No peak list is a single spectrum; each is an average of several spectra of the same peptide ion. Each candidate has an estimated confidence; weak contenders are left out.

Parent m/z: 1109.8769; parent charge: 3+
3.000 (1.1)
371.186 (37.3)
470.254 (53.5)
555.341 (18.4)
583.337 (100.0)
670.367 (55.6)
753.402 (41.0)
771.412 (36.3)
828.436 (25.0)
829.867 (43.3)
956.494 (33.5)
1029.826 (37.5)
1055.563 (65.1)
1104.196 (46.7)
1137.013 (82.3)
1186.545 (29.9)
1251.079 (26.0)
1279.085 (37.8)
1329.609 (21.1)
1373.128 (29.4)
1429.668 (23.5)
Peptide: LEQVLSTGQVPAEFAVPRPDANMAEASDGAEK
Certainty: highly likely
Elemental formula: C142H227N39O51S; Explained intensity: 92%; Order taken from the database: L1-Q3, P11-V16, P17-K32
Fragment matches: 829.87 is y16++, 1137.01 is y22++, 1186.55 is y23++ +V, 1279.09 is y25++ +GQ, 1329.61 is y26++ +T, 1373.13 is y27++ +S, 1429.67 is y28++ +L, 371.19 is b3 +LEQ, 470.25 is b4 +V, 583.34 is b5 +L, 670.37 is b6 +S, 771.41 is b7 +T, 828.44 is b8 +G, 956.49 is b9 +Q, 1055.56 is b10 +V, 753.40 is b7-H2O, 555.34 is a5, 1104.20 is precursor-NH3+++

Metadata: This one is from Zea mays. Fragmentation technique: CID.